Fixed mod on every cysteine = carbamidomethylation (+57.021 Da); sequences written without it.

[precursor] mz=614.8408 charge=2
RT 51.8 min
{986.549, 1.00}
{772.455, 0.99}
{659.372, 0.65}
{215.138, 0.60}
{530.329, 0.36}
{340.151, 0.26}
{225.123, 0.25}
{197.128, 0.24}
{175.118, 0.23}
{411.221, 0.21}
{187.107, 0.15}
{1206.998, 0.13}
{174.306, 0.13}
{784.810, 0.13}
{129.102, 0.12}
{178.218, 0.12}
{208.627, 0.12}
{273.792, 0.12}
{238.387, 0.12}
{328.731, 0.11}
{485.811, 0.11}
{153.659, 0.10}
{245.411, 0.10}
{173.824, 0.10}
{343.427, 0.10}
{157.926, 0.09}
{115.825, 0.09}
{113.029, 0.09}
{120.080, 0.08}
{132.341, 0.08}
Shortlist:
1) EIDVIEEILR: 99%
Modified residues: none
Elemental formula: C54H93N13O19
Calculated monoisotopic mass: 1227.6711 Da
Precursor error: -3.3 ppm
Matched intensity: 62%
Protein: Phenylalanine--tRNA ligase beta subunit (pheT, A5FFM8)
Protein's organism: Flavobacterium johnsoniae
Precursor neutral mass: 1227.667 Da
Order taken from the database: E1-I2, D3-V4, E7-L9
Explained peaks: 175.12 (y1); 215.14 (a2); 225.12 (b2-H2O); 340.15 (b3-H2O); 530.33 (y4); 659.37 (y5); 772.46 (y6); 986.55 (y8)

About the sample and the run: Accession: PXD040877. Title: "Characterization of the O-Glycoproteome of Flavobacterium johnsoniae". The sample originates from Flavobacterium johnsoniae UW101. Conditions of this sample: strain: UW101; extract: SDS-PAGE gel bands, trypsin digest. Proteins were proteolysed with trypsin. The mass spectrometer was Orbitrap Fusion Lumos.